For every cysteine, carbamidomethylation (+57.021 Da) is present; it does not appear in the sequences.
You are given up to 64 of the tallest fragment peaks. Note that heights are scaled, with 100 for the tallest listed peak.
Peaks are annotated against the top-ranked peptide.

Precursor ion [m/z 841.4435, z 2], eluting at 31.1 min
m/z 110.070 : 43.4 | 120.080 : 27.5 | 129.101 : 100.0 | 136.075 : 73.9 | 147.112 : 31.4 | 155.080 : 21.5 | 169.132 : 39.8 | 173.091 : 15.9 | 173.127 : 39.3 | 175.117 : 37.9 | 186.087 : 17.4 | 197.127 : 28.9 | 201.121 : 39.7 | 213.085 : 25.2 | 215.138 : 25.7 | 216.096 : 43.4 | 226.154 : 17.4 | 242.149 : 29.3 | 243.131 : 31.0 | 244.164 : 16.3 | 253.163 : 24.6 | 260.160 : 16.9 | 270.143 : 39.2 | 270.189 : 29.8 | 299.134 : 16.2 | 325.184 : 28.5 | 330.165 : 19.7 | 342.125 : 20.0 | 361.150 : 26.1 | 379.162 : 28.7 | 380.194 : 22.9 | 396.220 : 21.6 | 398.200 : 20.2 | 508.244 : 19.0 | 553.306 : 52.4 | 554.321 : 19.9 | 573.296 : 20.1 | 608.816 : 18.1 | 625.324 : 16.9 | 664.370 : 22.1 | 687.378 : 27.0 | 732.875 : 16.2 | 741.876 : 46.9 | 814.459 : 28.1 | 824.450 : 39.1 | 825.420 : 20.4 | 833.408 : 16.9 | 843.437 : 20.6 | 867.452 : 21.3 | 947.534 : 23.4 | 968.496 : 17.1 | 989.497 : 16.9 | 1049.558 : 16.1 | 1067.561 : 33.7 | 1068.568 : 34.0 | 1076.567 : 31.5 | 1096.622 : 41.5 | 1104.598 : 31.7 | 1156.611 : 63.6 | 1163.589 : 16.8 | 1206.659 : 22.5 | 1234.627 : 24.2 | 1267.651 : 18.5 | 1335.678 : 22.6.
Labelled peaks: 260.16 y2+ | 270.19 b2+ | 553.31 b5+ | 947.53 b9+ | 1076.57 b10+ | 1163.59 b11+ | 1234.63 b12+ | 1335.68 b13+ | 242.15 y2-H2O+ | 243.13 y2-NH3+ | 330.17 y3-NH3+ | 253.16 b2-NH3+ | 573.30 b11-H2O++ | 608.82 b12-H2O++
Ranking:
  LRPGEPPTVESATSQI, 70%
  LRPGEPPTVESATSQL, 30%
Leucine and isoleucine cannot be told apart here.
Precursor neutral mass: 1680.872 Da

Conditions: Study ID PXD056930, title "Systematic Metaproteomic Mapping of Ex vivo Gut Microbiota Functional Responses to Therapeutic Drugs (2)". The proteins underwent trypsin digestion. Instrument used: Orbitrap Exploris 480. Fragmentation used: HCD.